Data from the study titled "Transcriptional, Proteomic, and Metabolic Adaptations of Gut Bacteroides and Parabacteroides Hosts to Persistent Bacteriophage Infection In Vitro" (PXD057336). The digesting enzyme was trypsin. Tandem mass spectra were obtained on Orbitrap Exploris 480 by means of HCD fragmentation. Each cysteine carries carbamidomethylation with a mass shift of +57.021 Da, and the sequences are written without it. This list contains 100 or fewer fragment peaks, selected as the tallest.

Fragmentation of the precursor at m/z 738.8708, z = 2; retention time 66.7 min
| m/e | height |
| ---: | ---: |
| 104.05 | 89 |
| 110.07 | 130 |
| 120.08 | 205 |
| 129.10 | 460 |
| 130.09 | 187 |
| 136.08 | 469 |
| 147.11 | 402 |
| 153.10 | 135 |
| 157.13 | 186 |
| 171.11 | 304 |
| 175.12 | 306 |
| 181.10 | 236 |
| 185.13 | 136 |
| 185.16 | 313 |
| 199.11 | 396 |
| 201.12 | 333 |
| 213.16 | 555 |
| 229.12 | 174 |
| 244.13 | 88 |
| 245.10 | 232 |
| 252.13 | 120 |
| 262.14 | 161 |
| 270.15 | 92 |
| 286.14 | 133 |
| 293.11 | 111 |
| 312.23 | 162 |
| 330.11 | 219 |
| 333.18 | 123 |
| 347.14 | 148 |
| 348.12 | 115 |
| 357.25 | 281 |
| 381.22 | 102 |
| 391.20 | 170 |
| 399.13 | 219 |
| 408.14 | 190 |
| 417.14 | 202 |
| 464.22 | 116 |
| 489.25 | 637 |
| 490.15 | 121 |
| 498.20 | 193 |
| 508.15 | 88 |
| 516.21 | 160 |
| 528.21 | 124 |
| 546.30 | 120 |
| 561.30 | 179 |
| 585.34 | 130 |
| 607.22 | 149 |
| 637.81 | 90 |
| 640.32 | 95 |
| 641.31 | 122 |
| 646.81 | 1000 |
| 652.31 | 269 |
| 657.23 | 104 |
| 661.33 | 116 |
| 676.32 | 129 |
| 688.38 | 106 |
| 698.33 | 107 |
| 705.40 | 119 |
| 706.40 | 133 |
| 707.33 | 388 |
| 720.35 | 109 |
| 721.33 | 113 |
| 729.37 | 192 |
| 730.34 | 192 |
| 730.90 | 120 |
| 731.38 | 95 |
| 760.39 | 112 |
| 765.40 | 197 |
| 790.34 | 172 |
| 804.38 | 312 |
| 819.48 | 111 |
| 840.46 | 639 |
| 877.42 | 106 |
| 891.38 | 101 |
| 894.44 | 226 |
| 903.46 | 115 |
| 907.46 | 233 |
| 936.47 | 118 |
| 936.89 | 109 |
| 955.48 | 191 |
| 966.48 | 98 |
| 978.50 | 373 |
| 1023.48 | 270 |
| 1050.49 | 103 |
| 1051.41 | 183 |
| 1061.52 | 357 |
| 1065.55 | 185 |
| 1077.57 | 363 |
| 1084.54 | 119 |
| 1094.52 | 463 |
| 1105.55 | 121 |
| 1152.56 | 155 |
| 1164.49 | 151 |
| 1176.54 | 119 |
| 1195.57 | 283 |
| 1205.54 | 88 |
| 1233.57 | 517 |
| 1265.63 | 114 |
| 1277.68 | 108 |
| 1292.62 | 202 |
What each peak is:
646.81,y11++
489.25,y4+
136.08,imm(Y)
1094.52,y9+
129.10,y1-H2O+
147.11,y1+
1195.57,y10+
1023.48,y8+
652.31,y5+
894.44,y7+
1292.62,y11+
765.40,y6+
130.09,y1-NH3+
157.13,a2+
185.13,b2+
641.31,internal PTAEEL
637.81,y11-H2O++
104.05,imm(M)
Peptide: LAPTAEELYPNMK
ID confidence: 0.99
PTMs: none; Chemical formula: C66H105N15O21S; Calculated monoisotopic mass: 1475.7330 Da; Precursor error: -4.0 ppm; Precursor neutral mass: 1475.727 Da; Residues whose order the peaks leave open: L1-A2, P10-M12